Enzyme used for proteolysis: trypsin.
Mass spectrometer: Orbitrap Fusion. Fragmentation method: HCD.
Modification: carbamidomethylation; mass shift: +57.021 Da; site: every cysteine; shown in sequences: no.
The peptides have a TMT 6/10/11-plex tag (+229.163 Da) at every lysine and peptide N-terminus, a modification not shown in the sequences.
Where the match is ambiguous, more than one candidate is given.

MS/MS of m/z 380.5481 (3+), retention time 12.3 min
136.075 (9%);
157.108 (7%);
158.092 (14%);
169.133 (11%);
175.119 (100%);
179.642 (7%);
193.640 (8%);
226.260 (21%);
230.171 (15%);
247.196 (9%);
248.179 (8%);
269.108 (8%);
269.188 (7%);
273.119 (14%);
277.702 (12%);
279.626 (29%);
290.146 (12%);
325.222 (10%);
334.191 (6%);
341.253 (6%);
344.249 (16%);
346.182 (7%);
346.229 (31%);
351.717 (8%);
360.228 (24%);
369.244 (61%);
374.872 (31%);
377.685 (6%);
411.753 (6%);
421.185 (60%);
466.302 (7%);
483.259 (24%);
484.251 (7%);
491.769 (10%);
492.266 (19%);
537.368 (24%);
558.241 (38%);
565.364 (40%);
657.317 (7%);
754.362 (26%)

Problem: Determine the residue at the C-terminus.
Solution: Arginine, written R.

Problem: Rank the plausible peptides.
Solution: RPVHMDR (prob. 99%)

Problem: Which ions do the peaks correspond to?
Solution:
175.119 → y(1)
421.185 → y(3)
565.364 → b(3)-NH3
558.241 → y(4)
374.872 → prec-NH3^3
279.626 → y(4)^2
754.362 → y(6)
483.259 → b(6)^2
360.228 → b(4)^2
230.171 → intact tag
158.092 → y(1)-NH3
273.119 → y(2)-NH3
290.146 → y(2)
351.717 → b(4)-NH3^2
269.108 → internal HM
193.640 → b(1)^2
157.108 → y(1)-H2O
657.317 → y(5)
466.302 → b(2)-NH3
377.685 → y(6)^2